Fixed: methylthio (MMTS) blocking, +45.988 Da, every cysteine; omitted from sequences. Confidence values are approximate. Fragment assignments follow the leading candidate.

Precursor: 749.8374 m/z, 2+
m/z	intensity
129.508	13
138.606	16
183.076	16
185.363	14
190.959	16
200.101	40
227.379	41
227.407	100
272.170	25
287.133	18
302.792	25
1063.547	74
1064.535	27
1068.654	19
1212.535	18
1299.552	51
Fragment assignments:
b2-NH3	183.076
b2	200.101
y2	272.170
b3	287.133
y9	1063.547
y10	1212.535
y11	1299.552
Best hit: AQSCPTFLCALPR [0.90]
Modifications: only the fixed ones
Molecular formula: C63H103N17O17S4
Bonds covered: 4 of 12
Precursor neutral mass: 1497.660 Da
Order taken from the database: A1-Q2, P5-L11, P12-R13

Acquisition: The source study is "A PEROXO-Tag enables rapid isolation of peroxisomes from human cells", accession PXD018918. Origin (species): Homo sapiens. Conditions of this sample: strain: HEK293T; material: whole-cell lysate; extract: none (whole-cell digest); pool: Control-PEROXO and HA-PEROXO cells combined, high pH fractionated. Protein digestion was performed with trypsin. Run on Q Exactive HF-X.